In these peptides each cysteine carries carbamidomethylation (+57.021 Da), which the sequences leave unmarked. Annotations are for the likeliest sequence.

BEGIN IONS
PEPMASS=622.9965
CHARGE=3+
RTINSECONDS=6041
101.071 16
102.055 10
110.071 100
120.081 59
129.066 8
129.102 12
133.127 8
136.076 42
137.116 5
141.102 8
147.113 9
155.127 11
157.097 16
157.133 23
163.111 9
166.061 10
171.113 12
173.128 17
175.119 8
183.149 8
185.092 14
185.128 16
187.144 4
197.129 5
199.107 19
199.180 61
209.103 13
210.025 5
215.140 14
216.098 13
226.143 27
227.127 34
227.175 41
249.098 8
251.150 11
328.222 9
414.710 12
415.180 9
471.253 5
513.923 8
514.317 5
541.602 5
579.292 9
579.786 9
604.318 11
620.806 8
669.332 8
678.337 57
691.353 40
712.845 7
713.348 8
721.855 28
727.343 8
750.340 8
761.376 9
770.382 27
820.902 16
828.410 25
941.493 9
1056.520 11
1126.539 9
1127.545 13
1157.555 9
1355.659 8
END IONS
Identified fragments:
ion	m/z
y_1 +R	175.119
y_5	604.318
y_6 +S	691.353
y_7 +H	828.410
y_7++	414.710
y_8 +L	941.493
y_8++	471.253
y_9 +D	1056.520
y_10 +T	1157.555
y_10++	579.292
y_12 +PT	1355.659
y_12++	678.337
y_13++ +S	721.855
y_14++ +P	770.382
y_14+++	513.923
y_15++ +T	820.902
b_2 +LL	227.175
b_3 +T	328.222
y_11-H2O++	620.806
y_12-H2O++	669.332
y_13-H2O++	712.845
y_13-NH3++	713.348
y_14-H2O++	761.376
a_2	199.180
int(PS-CO)	157.097
int(GL)	171.113
int(PS)	185.092
int(LT-CO)	187.144
int(LT-H2O)	197.129
int(TP)	199.107
int(LT)	215.140
int(LH)	251.150
int(PTTD)	415.180
imm(Q)	101.071
imm(H)	110.071
Best candidate: LLTPSPTTDLHSGLQMR
Estimated probability: 99%
Other contenders: nothing close
Theoretical neutral mass: 1865.9669 Da
Error: +0.4 ppm
Intensity explained: 62%
Backbone bonds with an ion: 11 of 16
From protein: Pleckstrin homology domain-containing family A member 4 (PLEKHA4, Q9H4M7)
Position in protein: 209-225

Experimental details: Sample origin: Homo sapiens. Sample conditions: material: cultured cells; method: SILAC triplex (light, medium, heavy), Q Exactive HCD DDA; mixed cell types: embryonic stem cells, embryonic stem cell-derived MSC, bone marrow-derived MSC; extract: cytosolic protein fraction; fraction: 8. Proteins were proteolysed with trypsin. Fragmentation method: HCD.